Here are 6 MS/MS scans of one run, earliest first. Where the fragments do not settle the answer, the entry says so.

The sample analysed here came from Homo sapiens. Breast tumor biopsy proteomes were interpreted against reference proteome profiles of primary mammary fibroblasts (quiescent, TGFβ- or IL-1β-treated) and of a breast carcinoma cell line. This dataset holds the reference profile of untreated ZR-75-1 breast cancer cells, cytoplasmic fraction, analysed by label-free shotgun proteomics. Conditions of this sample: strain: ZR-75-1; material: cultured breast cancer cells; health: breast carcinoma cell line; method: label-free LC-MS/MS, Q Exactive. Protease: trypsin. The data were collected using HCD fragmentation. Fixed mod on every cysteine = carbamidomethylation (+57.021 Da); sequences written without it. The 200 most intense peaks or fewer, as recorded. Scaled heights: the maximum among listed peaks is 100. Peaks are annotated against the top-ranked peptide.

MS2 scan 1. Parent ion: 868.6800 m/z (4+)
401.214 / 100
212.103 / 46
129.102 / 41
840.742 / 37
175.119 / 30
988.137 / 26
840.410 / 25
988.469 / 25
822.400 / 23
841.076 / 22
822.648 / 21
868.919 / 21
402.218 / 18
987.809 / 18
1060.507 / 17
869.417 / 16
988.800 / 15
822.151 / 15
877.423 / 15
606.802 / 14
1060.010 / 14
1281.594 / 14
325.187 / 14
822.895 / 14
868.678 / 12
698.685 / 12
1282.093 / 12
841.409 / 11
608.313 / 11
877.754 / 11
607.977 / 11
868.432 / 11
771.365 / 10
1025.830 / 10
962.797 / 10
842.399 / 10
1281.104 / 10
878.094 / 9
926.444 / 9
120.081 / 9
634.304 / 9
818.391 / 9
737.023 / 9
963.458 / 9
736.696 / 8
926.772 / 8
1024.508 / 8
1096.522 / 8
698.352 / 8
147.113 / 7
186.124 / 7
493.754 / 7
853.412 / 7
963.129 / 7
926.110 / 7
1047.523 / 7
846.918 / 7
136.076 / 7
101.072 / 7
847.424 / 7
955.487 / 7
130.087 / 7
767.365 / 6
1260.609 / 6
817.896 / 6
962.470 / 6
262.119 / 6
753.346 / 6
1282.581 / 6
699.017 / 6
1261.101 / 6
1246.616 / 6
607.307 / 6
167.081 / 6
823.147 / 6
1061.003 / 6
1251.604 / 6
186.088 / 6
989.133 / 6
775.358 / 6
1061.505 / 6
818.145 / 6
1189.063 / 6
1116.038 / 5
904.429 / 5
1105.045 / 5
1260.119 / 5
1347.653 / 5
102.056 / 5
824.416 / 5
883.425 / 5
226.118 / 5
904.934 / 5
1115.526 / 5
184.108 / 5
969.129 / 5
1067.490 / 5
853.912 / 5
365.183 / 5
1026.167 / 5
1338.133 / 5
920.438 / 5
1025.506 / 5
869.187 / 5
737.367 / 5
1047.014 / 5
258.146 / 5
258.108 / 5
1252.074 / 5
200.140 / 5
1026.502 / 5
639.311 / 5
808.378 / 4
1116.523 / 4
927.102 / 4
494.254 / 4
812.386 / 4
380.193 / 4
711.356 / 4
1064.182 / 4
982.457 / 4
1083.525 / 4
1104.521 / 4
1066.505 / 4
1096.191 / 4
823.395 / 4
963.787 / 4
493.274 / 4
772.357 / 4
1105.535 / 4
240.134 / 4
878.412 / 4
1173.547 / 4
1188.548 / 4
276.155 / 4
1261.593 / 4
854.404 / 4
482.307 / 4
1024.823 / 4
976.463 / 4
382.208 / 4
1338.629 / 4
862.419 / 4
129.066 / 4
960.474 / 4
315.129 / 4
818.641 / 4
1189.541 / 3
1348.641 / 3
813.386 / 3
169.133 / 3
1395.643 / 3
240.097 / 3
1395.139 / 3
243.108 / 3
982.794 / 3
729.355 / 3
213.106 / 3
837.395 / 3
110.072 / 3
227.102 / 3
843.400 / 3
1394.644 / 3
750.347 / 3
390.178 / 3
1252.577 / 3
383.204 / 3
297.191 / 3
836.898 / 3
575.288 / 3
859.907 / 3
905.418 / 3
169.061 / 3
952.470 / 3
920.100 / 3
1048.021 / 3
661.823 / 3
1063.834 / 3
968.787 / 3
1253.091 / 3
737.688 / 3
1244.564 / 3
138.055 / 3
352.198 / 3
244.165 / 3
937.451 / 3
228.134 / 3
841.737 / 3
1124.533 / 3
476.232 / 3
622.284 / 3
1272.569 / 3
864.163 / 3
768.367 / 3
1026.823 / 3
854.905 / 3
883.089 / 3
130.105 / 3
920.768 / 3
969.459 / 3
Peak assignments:
101.07,imm(Q)
102.06,imm(E)
175.12,y1
186.12,b2
258.11,internal-DAA
315.13,internal-GQE
325.19,internal-PNI
365.18,y6^2+
380.19,b4-17
382.21,internal-PNIG
383.20,y3-18
401.21,y3
402.22,y3 M+1
493.27,b5-17
493.75,y8^2+
494.25,y8^2+ M+1
606.80,y10^2+
607.31,y10^2+ M+1
607.98,y15^3+
608.31,internal-PQREP
639.31,internal-PNIGQE
698.35,y18^3+
698.69,y18^3+ M+1
699.02,y18^3+ M+2
711.36,y6-18
729.36,y6
736.70,y19^3+
822.15,y29^4+
822.40,y29^4+ M+1
822.65,y29^4+ M+2
822.90,y29^4+ M+3
824.42,b8
840.41,y22^3+
840.74,y22^3+ M+1
841.08,y22^3+ M+2
841.41,y22^3+ M+3
853.41,y14-17^2+
853.91,y14-17^2+ M+1
864.16,parent-17^4+
868.43,parent^4+
868.68,parent^4+ M+1
883.09,y23^3+
883.43,y23^3+ M+1
926.11,y24^3+
926.44,y24^3+ M+1
926.77,y24^3+ M+2
927.10,y24^3+ M+3
952.47,b9
968.79,y25^3+
969.13,y25^3+ M+1
969.46,y25^3+ M+2
987.81,y26^3+
988.14,y26^3+ M+1
988.47,y26^3+ M+2
988.80,y26^3+ M+3
1047.01,y18^2+
1047.52,y18^2+ M+1
1048.02,y18^2+ M+2
1104.52,y19^2+
1115.53,y9
1116.52,y9 M+1
1246.62,b12-17
1251.60,y22-17^2+
1260.12,y22^2+
1260.61,y22^2+ M+1
1261.10,y22^2+ M+2
1261.59,y22^2+ M+3
Putative peptide: GKPNIGQEQPVDDAAEVPQREPEKERGDPER at M+1
Conf.: probable
Matched intensity: 48%; Protein's organism: Homo sapiens

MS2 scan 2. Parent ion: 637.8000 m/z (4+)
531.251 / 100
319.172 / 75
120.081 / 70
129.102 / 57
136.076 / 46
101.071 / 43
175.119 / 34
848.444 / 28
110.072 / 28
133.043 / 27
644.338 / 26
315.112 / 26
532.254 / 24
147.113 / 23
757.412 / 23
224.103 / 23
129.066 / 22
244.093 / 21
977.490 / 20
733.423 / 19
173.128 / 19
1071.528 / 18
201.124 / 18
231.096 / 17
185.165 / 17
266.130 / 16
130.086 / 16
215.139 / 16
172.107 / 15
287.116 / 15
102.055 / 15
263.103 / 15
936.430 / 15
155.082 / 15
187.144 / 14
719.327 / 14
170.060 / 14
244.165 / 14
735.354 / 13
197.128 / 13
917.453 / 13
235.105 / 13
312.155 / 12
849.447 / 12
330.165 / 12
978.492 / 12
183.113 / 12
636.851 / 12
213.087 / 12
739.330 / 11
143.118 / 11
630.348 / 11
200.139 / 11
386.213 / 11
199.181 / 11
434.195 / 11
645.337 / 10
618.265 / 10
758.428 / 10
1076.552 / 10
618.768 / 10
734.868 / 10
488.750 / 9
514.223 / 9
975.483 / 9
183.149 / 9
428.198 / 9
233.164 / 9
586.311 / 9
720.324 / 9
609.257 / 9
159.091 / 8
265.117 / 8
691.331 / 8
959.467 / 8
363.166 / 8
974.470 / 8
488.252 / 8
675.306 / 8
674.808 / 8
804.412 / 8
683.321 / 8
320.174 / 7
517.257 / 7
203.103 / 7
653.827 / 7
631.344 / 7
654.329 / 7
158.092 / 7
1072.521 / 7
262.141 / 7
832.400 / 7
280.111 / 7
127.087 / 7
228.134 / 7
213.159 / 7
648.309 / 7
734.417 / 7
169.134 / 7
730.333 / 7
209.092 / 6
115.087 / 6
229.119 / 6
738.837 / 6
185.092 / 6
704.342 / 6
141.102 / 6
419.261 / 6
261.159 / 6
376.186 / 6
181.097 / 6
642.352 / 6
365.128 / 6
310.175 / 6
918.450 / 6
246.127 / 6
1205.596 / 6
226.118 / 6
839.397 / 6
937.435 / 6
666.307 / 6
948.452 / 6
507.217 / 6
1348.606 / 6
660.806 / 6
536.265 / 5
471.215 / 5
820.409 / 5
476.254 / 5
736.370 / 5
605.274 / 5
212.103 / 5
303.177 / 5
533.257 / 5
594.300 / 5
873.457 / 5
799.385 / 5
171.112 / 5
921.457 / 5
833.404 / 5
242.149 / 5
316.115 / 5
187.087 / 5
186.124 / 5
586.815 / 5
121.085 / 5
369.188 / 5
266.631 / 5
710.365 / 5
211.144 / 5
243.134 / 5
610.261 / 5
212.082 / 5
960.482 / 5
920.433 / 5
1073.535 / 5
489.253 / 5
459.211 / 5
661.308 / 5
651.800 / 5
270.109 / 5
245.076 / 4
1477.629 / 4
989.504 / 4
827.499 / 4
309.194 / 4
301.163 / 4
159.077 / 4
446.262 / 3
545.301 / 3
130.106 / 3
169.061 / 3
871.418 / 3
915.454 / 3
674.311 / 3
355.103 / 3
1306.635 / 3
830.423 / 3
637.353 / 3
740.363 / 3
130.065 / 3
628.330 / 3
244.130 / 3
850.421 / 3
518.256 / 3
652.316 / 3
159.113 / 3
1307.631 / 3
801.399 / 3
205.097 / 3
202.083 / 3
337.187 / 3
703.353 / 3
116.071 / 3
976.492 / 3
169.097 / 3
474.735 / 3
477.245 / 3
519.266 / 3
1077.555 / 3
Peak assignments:
102.06,a1
110.07,imm(H)
120.08,imm(F)
121.09,imm(F) M+1
133.04,imm(C(cam))
136.08,imm(Y)
158.09,y1-17
159.08,a2
169.06,b2-18
175.12,y1
209.09,y4-17^2+
266.13,y5^2+
266.63,y5^2+ M+1
270.11,internal-PDG
301.16,y3-18
315.11,internal-PGC
316.12,internal-PGC M+1
319.17,y3
320.17,y3 M+1
365.13,internal-CFG
428.20,internal-PGCL
434.20,y4
507.22,b9-18^2+
514.22,y5-17
531.25,y5
532.25,y5 M+1
533.26,y5 M+2
536.27,y10^2+
609.26,b11-18^2+
618.27,b11^2+
618.77,b11^2+ M+1
644.34,y6
645.34,y6 M+1
674.81,b12^2+
675.31,b12^2+ M+1
730.33,b13-18^2+
739.33,b13^2+
757.41,y7
839.40,y15^2+
871.42,b8
917.45,y8
918.45,y8 M+1
974.47,y9
1071.53,y10
1348.61,b12
Putative peptide: EGKYNHAACFGLQ(+0.98)PGCLLPDGSR
Conf.: likely
Other candidates: EGKYNHAACFGLQPGCLLPDGSR at M+1 (unlikely); EGKYN(+0.98)HAACFGLQPGCLLPDGSR (unlikely)
Protein's organism: Homo sapiens

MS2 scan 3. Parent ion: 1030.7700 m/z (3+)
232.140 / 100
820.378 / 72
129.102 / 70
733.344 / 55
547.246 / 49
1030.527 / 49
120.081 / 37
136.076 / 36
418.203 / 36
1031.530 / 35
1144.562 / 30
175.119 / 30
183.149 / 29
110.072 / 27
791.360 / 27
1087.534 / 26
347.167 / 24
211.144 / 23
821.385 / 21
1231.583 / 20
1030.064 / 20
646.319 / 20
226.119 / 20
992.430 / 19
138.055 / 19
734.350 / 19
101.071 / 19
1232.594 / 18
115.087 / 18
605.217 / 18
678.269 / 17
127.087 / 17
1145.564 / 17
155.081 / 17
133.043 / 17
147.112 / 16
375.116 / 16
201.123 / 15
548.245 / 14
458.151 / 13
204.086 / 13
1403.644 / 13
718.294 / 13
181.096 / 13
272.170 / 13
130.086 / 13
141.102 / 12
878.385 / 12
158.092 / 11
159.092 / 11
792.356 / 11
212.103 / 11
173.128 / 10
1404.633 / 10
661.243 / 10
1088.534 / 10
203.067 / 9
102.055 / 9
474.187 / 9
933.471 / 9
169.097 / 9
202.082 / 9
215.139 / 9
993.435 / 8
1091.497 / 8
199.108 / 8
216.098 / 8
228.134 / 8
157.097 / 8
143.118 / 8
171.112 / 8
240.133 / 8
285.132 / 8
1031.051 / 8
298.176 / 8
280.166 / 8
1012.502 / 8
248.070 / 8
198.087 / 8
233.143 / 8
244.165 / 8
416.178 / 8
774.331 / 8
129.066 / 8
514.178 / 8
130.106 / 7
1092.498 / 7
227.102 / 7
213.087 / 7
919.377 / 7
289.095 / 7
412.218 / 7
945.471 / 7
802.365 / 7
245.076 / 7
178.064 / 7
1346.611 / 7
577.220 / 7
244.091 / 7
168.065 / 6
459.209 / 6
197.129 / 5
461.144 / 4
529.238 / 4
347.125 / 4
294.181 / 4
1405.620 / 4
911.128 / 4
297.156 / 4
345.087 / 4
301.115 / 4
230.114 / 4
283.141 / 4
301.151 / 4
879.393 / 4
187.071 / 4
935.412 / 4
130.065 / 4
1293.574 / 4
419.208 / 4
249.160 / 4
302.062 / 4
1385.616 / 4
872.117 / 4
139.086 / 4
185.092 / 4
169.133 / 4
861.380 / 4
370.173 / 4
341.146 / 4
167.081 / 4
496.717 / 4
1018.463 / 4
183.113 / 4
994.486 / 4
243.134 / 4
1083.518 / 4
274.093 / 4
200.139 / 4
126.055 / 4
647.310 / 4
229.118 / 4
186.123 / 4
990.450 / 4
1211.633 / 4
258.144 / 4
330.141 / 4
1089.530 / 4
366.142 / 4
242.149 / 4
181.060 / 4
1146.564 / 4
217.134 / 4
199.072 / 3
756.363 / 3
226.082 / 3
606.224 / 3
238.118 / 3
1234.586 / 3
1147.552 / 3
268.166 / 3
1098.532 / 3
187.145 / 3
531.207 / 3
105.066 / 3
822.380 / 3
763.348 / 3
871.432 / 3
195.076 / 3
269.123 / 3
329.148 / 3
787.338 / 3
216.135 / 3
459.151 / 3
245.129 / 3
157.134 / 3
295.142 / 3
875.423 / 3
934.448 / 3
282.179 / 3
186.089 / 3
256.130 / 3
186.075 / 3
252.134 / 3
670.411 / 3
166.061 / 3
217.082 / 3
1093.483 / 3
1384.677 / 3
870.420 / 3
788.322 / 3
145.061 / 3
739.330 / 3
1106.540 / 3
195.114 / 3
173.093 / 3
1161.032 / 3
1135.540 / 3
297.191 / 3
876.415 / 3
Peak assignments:
101.07,imm(Q)
102.06,imm(E)
120.08,imm(F)
133.04,imm(C(cam))
158.09,y1-17
175.12,y1
202.08,internal-SGG
212.10,internal-GGP
232.14,y2
233.14,y2 M+1
240.13,internal-LSG-18
244.09,internal-ADG
258.14,internal-LSG
268.17,internal-GPL
280.17,internal-PLS-18
298.18,internal-PLS
301.12,internal-QGD
301.15,internal-SGGV
330.14,y3-17
347.17,y3
418.20,y4
419.21,y4 M+1
461.14,internal-CQGD
529.24,y5-18
547.25,y5
548.25,y5 M+1
646.32,y6
733.34,y7
734.35,y7 M+1
802.37,y8-18
820.38,y8
821.39,y8 M+1
933.47,y9
1012.50,y10-18
1087.53,y11
1088.53,y11 M+1
1089.53,y11 M+2
1144.56,y12
1145.56,y12 M+1
1146.56,y12 M+2
1231.58,y13
1232.59,y13 M+1
1346.61,y14
1385.62,y28^2+
1403.64,y15
Putative peptide: (+42.01)-MM(+15.99)CVGFLSGGVDSCQGDSGGPLSSVEADGR
Conf.: likely
Other candidates: (+42.01)-M(+15.99)MCVGFLSGGVDSCQGDSGGPLSSVEADGR (unlikely)
Protein's organism: Homo sapiens

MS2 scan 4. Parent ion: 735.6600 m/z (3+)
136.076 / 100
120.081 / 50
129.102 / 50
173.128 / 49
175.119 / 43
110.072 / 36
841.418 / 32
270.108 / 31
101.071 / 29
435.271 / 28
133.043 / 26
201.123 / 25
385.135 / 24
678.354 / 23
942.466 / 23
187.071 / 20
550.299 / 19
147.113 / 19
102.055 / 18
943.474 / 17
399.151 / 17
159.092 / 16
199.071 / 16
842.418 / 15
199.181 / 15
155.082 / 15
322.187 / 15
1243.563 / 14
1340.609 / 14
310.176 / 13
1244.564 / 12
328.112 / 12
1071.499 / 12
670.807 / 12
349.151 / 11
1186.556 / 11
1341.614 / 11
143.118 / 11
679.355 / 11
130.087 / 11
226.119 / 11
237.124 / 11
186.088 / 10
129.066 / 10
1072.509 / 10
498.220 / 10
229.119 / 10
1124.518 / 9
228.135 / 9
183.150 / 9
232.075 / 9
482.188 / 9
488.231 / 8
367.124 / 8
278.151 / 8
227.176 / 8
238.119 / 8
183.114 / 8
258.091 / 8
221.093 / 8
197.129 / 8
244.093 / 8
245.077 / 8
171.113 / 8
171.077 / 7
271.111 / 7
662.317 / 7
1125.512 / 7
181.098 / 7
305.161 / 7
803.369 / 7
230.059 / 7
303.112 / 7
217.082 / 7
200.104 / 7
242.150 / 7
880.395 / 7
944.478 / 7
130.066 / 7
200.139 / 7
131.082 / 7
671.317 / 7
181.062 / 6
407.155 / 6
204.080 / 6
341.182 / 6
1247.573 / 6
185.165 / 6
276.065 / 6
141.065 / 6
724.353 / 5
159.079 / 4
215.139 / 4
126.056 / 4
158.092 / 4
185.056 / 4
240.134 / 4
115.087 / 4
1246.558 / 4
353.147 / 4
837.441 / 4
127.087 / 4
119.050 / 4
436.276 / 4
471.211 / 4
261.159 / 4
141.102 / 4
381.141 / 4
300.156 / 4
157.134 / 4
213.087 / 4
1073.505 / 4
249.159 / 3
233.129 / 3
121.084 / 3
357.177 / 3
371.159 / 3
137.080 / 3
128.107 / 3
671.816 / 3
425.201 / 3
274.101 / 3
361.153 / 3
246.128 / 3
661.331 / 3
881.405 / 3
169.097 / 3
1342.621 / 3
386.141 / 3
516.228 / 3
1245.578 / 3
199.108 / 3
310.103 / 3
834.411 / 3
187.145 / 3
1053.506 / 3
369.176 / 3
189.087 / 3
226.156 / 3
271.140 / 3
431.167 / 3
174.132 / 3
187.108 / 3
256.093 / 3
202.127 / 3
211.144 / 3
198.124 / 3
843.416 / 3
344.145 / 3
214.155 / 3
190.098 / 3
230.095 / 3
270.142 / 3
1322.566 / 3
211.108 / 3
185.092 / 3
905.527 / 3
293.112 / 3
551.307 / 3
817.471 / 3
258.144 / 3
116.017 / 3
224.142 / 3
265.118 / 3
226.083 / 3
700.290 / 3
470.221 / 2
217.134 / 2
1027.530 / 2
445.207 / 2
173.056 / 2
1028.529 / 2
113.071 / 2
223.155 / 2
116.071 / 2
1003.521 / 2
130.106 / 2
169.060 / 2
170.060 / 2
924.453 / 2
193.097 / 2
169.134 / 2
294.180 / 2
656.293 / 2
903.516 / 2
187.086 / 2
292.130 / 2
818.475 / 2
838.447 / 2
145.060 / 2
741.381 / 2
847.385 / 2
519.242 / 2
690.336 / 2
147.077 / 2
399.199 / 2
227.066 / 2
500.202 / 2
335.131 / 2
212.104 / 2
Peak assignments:
101.07,imm(Q)
102.06,a1
120.08,imm(F)
121.08,imm(F) M+1
136.08,imm(Y)
137.08,imm(Y) M+1
158.09,y1-17
175.12,y1
189.09,a2
199.07,b2-18
217.08,b2
256.09,internal-SEG-18
270.11,internal-PGD
271.11,internal-PGD M+1
274.10,internal-SEG
300.16,internal-EGL
305.16,y2-17
322.19,y2
328.11,b3-18
357.18,internal-QDI
385.14,b4-18
386.14,b4-18 M+1
399.15,internal-Q(+0.98)PGD
407.16,internal-YQD
435.27,y3
436.28,y3 M+1
488.23,a5
498.22,b5-18
516.23,b5
550.30,y4
551.31,y4 M+1
661.33,y5-17
670.81,y11^2+
678.35,y5
679.36,y5 M+1
841.42,y6
842.42,y6 M+1
843.42,y6 M+2
924.45,y7-18
942.47,y7
943.47,y7 M+1
944.48,y7 M+2
1053.51,y8-18
1071.50,y8
1072.51,y8 M+1
1073.51,y8 M+2
1243.56,y10
1244.56,y10 M+1
1340.61,y11
1341.61,y11 M+1
1342.62,y11 M+2
Putative peptide: ESEGLYGQ(+0.98)PGDETYQDIFR
Conf.: probable
Other candidates: ESEGLYGQPGDETYQDIFR at M+1 (unlikely)
Matched intensity: 44%; Protein's organism: Homo sapiens

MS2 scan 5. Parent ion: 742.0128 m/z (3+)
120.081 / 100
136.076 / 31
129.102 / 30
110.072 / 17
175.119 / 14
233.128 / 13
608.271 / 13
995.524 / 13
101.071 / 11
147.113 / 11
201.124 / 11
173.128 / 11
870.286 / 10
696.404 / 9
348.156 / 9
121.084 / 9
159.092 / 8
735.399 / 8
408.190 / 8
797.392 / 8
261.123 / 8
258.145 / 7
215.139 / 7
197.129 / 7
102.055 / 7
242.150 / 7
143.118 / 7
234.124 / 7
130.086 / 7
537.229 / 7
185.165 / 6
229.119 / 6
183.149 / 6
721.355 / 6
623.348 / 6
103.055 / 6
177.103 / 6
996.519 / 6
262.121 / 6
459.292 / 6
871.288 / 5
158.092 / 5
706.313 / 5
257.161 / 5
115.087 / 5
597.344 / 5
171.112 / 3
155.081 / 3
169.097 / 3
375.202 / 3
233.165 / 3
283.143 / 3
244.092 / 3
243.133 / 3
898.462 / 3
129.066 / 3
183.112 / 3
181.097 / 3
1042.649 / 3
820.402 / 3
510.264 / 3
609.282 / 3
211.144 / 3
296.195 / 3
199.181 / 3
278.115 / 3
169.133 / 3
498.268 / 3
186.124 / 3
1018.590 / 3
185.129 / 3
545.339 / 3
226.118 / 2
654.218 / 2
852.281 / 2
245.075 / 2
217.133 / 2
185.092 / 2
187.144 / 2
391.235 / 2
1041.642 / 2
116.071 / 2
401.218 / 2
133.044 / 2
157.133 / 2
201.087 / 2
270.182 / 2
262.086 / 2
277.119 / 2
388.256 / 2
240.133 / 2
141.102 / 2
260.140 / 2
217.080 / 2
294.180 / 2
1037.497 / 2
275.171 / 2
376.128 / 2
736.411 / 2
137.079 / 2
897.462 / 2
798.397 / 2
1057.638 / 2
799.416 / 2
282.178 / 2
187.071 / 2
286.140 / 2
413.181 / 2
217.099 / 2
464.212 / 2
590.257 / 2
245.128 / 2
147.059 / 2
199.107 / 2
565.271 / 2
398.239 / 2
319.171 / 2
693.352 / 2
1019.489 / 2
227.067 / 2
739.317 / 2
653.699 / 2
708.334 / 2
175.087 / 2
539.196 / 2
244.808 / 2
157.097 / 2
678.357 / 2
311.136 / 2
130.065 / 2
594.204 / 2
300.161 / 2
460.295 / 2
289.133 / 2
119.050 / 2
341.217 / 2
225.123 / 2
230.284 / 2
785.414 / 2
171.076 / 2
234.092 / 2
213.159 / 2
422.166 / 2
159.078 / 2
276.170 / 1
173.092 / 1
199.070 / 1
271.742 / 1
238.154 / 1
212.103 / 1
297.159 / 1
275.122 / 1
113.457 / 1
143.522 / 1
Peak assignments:
101.07,imm(Q)
102.06,imm(E)
120.08,imm(F)
121.08,imm(F) M+1
129.10,y1-18
130.09,y1-17
136.08,imm(Y)
137.08,imm(Y) M+1
147.06,a1
147.11,y1
234.09,a2
257.16,y2-18
258.15,y2-17
262.09,b2
275.17,y2
348.16,internal-FEA
376.13,b3
388.26,y3
408.19,internal-PYF
459.29,y4
460.30,y4 M+1
498.27,y8^2+
539.20,b4
608.27,internal-PYFEA
654.22,b5
721.36,internal-PYFEAI
735.40,y6
852.28,b7-18
870.29,b7
871.29,b7 M+1
898.46,y7
995.52,y8
Putative peptide: (+43.01)-MSNYDTDLFVPYFEAIQK
Conf.: confident
Matched intensity: 44%; Protein's organism: Homo sapiens

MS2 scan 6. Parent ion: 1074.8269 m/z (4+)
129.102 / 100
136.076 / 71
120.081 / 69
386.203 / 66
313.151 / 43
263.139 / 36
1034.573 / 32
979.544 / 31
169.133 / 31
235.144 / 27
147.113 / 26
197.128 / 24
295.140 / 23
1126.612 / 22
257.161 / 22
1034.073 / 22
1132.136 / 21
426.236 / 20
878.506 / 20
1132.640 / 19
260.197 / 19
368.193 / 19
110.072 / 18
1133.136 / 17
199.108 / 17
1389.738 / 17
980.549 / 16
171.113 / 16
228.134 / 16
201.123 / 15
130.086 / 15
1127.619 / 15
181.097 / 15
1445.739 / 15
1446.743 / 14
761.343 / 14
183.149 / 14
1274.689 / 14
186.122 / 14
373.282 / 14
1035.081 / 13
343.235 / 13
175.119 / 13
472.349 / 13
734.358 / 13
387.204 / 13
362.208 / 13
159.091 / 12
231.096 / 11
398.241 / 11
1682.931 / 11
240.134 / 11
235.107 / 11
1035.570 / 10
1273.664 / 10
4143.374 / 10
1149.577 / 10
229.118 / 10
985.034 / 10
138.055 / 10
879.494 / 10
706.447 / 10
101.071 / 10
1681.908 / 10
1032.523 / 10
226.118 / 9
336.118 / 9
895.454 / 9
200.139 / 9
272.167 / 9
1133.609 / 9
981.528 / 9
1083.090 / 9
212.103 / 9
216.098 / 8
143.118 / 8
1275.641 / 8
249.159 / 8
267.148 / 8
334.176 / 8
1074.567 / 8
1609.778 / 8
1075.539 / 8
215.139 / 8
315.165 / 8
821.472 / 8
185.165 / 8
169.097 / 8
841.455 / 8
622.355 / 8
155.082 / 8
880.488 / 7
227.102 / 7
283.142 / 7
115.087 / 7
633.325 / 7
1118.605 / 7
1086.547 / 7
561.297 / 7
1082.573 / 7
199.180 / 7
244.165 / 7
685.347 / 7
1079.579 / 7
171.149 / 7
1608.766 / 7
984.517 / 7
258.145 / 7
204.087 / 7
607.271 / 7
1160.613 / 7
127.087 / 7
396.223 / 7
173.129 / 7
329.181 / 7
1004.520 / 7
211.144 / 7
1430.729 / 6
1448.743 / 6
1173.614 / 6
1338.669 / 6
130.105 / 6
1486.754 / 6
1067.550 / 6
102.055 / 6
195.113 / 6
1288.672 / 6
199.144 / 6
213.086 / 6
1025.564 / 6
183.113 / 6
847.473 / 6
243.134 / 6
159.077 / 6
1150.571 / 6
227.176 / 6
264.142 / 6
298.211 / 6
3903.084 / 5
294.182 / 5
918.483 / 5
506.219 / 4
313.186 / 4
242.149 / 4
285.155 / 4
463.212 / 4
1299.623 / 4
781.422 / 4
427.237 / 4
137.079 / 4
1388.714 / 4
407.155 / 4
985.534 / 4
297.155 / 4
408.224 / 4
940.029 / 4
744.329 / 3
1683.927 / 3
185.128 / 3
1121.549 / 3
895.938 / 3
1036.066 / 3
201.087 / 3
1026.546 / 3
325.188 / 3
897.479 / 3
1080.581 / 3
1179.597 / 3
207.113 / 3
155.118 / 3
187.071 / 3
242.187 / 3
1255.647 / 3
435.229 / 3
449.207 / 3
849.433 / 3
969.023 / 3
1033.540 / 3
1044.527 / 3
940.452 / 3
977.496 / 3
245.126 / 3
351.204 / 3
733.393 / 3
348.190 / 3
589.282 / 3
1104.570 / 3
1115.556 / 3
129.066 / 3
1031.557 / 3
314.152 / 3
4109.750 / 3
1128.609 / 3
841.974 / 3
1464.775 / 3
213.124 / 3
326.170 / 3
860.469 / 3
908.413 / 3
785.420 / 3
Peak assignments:
101.07,a2
102.06,imm(E)
120.08,b3-18^2+
129.07,b2
129.10,y1-18
130.09,y1-17
130.11,y1-18 M+1
136.08,imm(Y)
137.08,imm(Y) M+1
147.11,y1
159.09,imm(W)
240.13,b3-17
242.19,y2-18
257.16,b3
260.20,y2
294.18,internal-PVP
295.14,internal-PTN-18
297.16,internal-GKE-18
313.15,internal-PTN
314.15,internal-PTN M+1
315.17,internal-GKE
329.18,internal-TNL
334.18,internal-LYG
336.12,internal-YGD
368.19,b4-18
373.28,y3
386.20,b4
387.20,b4 M+1
396.22,internal-PGLQ
407.16,internal-GDAY
426.24,internal-PTNL
427.24,internal-PTNL M+1
472.35,y4
622.36,internal-PVPTNL
706.45,y6
781.42,b8
821.47,y7
878.51,y8
979.54,y9
980.55,y9 M+1
1025.56,b18-17^2+
1034.07,b18^2+
1034.57,b18^2+ M+1
1035.08,b18^2+ M+2
1126.61,y10
1127.62,y10 M+1
1132.14,b20^2+
1132.64,b20^2+ M+1
1133.14,b20^2+ M+2
1273.66,y11
1275.64,b34^3+
1388.71,y12
1445.74,y13
1446.74,y13 M+1
1464.78,b13
Putative peptide: AGKEPGLQIWRVEKFDLVPVPTNLYGDFFTGDAYVILK
Conf.: probable
Matched intensity: 47%; Protein's organism: Homo sapiens